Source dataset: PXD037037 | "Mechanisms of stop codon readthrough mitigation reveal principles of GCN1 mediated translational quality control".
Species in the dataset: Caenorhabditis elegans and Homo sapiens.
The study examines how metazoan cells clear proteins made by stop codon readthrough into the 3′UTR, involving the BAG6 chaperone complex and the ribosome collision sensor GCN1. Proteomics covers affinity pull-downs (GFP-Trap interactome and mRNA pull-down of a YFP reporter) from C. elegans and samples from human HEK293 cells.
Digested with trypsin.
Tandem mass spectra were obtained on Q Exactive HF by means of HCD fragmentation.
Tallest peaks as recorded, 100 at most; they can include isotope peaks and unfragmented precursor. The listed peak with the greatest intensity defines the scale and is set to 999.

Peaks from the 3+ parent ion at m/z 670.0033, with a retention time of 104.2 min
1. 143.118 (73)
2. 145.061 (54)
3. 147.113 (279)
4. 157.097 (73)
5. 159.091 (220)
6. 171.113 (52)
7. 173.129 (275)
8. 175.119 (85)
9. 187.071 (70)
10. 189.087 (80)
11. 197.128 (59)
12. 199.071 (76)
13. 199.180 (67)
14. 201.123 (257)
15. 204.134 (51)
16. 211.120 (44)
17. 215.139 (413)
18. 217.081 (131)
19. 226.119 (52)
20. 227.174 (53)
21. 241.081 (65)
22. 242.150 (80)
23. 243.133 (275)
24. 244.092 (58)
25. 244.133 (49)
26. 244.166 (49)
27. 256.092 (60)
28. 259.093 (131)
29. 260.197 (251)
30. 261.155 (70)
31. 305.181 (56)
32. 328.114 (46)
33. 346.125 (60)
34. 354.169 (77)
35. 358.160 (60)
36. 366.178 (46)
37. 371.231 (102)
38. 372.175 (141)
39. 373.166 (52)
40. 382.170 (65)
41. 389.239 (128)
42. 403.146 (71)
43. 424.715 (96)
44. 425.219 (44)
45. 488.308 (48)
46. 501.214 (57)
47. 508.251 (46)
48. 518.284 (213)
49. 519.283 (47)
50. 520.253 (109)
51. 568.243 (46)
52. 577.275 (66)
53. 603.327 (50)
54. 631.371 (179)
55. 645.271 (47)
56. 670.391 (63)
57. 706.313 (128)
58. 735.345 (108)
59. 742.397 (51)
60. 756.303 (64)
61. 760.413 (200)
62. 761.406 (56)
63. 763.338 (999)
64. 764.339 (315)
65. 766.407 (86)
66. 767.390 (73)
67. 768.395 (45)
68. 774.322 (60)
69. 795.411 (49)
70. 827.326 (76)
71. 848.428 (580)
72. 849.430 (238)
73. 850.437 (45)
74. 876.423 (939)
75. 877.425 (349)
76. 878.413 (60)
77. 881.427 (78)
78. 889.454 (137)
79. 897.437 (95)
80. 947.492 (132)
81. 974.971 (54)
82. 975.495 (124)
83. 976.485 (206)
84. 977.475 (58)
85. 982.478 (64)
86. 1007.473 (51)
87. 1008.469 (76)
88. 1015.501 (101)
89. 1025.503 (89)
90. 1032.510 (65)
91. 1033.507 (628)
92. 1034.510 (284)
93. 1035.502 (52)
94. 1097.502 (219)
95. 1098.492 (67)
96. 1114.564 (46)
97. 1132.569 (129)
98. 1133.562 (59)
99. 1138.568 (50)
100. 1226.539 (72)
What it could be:
* ARYEGEGLVGSEELEELK [99%]
Chemical formula: C86H138N22O33
Calculated mass: 2006.9797 Da
Precursor mass error: +4.2 ppm
Share of listed intensity explained: 72%
Species: Caenorhabditis elegans
Order not fixed by the main ion series: A1-E4
Peak labels:
  147.113 y1
  260.197 y2
  389.239 y3
  518.284 y4
  631.371 y5
  760.413 y6
  889.454 y7
  976.485 y8
  1033.507 y9
  1132.569 y10
  520.253 b4
  577.275 b5
  706.313 b6
  763.338 b7
  382.170 b7^2
  876.423 b8
  975.495 b9
  1032.510 b10
  371.231 y3-H2O
  742.397 y6-H2O
  1114.564 y10-H2O
  211.120 b2-NH3
  373.166 b7-H2O^2
  1015.501 b10-NH3
  508.251 b10-NH3^2
  735.345 a7
  848.428 a8
  947.492 a9
  143.118 internal GL-CO
  145.061 internal GS
  157.097 internal VG
  171.113 internal GL
  187.071 internal EG
  189.087 internal SE-CO
  199.071 internal SE-H2O
  215.139 internal EL-CO
  217.081 internal SE
  241.081 internal EE-H2O
  243.133 internal EL
  244.092 internal GEG
  259.093 internal EE
  328.114 internal SEE-H2O
  346.125 internal SEE
  354.169 internal EEL-H2O
  372.175 internal EEL
  403.146 internal GSEE
  519.283 y4+i
  764.339 b7+i
  849.430 a8+i
  850.437 a8+2i
  877.425 b8+i
  1034.510 y9+i